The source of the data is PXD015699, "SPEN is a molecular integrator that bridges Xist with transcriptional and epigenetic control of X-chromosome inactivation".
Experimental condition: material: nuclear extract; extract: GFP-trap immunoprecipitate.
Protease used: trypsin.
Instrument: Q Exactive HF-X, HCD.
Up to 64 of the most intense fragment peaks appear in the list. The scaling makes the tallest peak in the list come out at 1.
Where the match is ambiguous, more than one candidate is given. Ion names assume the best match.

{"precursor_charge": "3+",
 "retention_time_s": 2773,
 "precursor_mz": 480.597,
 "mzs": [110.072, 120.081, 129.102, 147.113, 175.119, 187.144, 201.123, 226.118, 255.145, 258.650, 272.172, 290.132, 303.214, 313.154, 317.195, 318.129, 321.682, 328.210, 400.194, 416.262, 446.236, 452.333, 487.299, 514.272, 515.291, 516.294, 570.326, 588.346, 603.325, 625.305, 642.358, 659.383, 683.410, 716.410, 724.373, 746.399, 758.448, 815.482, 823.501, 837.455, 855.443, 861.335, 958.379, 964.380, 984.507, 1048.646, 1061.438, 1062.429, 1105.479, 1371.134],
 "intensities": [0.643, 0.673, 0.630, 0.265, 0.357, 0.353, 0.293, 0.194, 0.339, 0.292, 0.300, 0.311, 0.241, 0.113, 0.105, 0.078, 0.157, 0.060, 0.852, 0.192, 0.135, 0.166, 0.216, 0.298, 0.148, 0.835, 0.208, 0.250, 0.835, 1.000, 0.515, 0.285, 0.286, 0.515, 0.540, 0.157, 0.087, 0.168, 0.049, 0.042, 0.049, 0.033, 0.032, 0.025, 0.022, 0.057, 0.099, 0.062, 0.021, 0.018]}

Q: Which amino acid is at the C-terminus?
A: Arginine, i.e. R.

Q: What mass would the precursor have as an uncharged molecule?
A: 1438.769 Da, from (m/z − 1.00728) × 3.

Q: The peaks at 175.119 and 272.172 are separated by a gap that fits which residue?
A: The gap amounts to 97.053; the matching residue is proline (P) at residue mass 97.053.

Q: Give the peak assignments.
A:
mz,ion
175.119,y1 +R
272.172,y2 +P
516.294,y4 +PF
258.650,y4^2+
603.325,y5 +S
716.410,y6 +L
815.482,y7 +V
400.194,b3 +RQD
625.305,b5 +PQ
313.154,b5^2+
724.373,b6 +V
837.455,b7 +L
255.145,y2-NH3
201.123,internal-LS
226.118,internal-PQ
120.081,imm F

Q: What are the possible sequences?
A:
1) RQDPQVLSPFPR (0.99)
Probable second peptide in the scan: SGKSPILVATAVAAR/3 at m/z 480.96, with y3 317.195, y4 416.262, y5 487.299, b6 570.326, y6 588.346, y7 659.383, b7 683.410, y8 758.448